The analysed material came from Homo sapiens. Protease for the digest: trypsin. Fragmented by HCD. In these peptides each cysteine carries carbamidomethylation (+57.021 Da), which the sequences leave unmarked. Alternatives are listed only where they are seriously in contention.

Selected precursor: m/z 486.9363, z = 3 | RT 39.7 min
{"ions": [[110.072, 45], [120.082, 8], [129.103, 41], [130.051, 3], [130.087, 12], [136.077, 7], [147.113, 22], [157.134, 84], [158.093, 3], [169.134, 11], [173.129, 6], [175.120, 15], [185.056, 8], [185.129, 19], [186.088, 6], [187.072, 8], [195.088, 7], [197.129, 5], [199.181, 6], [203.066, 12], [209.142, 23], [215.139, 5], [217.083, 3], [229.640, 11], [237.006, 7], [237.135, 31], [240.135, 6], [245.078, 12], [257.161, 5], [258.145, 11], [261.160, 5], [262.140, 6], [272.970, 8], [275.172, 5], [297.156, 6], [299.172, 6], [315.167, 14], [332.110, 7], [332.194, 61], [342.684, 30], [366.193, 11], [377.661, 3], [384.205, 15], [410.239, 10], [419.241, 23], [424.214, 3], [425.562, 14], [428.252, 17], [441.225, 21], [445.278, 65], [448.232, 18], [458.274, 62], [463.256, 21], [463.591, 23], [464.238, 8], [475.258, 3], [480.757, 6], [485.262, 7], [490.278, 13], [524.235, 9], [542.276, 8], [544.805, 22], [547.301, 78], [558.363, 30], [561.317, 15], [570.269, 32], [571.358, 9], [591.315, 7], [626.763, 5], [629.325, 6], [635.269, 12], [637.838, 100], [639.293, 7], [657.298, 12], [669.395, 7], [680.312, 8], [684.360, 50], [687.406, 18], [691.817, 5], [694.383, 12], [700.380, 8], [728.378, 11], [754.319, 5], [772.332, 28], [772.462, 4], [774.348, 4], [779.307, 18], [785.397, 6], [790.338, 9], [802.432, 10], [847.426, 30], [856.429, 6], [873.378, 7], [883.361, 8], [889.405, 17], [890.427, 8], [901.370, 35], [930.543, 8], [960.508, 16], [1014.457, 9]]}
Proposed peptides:
* ALGEKLYHGAPFR | near certain, 99%
Share of listed intensity explained: 41%
Protein: Guanidino acid hydrolase, mitochondrial (AGMAT, Q9BSE5)
Measured neutral mass: 1457.787 Da
Residues the ladder does not order: G3-E4, P11-F12
Peak assignments: 175.12 y1, 419.24 y3, 490.28 y4, 547.30 y5, 684.36 y6, 342.68 y6++, 847.43 y7, 424.21 y7++, 960.51 y8, 480.76 y8++, 544.81 y9++, 637.84 y11++, 425.56 y11+++, 694.38 y12++, 463.26 y12+++, 185.13 b2, 485.26 b9++, 158.09 y1-NH3, 629.33 y11-NH3++, 157.13 a2, 297.16 GEK-H2O internal, 315.17 GEK internal, 428.25 LGEK internal, 110.07 imm H, 120.08 imm F, 136.08 imm Y, 463.59 y12+++ isotope